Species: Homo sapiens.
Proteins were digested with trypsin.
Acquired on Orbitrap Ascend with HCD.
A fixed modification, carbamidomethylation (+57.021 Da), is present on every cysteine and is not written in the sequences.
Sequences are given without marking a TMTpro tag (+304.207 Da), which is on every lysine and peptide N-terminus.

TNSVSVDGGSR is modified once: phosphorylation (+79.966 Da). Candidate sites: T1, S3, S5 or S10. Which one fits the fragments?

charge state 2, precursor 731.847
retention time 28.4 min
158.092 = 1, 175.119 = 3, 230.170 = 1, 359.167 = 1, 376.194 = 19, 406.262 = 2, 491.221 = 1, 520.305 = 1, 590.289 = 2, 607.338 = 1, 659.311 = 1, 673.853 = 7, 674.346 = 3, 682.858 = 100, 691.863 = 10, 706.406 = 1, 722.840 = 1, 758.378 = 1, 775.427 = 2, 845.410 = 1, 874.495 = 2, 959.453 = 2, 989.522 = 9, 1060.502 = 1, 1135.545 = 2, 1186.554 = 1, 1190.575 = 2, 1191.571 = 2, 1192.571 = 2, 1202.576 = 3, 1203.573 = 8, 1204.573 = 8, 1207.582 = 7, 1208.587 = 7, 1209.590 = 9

The position is S5, as in TNSVS(ph)VDGGSR. S5, not S3, is consistent with b3 at 607.338 and b4 at 706.406. The signal assigned to b1 at 406.262, b3 at 607.338 and b4 at 706.406 is compatible with S5 and not with T1. For y4 at 376.194, y5 at 491.221 and y6 at 590.289, S5 gives a match and placement on S10 gives none.

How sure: 99%
Labelled peaks: parent-98^2 at 682.858, y4 at 376.194, b7-98 at 989.522, y1 at 175.119, b5-98 at 775.427, y10-98 at 959.453, y6 at 590.289, b6-98 at 874.495, b1 at 406.262, y5 at 491.221, b3 at 607.338, y9-98 at 845.410, b4 at 706.406, b2 at 520.305, y1-17 at 158.092, parent-18^2 at 722.840, y7-98 at 659.311, y4-17 at 359.167, y8-98 at 758.378